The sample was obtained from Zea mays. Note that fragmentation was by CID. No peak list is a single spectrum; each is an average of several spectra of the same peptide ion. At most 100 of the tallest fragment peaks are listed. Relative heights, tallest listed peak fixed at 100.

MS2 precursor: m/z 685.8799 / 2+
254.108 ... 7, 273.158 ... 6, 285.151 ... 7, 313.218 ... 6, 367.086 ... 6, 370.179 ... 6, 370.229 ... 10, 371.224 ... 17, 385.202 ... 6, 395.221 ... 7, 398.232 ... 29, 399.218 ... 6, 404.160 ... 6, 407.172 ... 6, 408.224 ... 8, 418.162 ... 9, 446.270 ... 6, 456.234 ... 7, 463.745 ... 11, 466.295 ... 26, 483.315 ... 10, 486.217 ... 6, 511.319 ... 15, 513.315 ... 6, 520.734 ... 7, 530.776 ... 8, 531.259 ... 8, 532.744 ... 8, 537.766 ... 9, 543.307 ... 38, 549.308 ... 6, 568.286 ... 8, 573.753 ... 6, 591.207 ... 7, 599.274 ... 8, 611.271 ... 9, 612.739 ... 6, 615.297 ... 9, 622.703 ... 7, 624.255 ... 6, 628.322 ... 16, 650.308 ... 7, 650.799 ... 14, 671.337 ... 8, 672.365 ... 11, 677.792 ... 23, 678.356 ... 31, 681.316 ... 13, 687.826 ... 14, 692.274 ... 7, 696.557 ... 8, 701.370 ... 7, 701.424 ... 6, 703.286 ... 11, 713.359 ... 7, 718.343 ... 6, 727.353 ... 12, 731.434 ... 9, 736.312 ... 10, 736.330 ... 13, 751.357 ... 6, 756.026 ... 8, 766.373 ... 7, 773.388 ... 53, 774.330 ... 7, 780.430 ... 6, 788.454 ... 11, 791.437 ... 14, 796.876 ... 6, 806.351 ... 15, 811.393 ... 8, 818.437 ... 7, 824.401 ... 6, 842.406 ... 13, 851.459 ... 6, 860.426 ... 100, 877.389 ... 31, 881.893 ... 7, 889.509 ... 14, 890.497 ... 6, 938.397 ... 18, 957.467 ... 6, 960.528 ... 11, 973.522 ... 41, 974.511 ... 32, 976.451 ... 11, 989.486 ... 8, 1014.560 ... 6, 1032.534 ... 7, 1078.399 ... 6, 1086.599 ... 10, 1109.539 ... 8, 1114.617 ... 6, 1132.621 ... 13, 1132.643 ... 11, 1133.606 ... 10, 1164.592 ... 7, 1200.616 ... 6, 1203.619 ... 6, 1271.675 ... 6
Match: VANLLSTEPADIK (99%)
Formula: C60H103N15O21; Theoretical neutral mass: 1369.7453 Da; Matched intensity: 32%
Fragment matches: 285.151 = b3 | 398.232 = b4 | 446.270 = y4 | 511.319 = b5 | 543.307 = y5 | 672.365 = y6 | 773.388 = y7 | 811.393 = b8-17 | 842.406 = y8-18 | 860.426 = y8 | 973.522 = y9 | 974.511 = y9 M+1 | 1086.599 = y10 | 1200.616 = y11 | 1271.675 = y12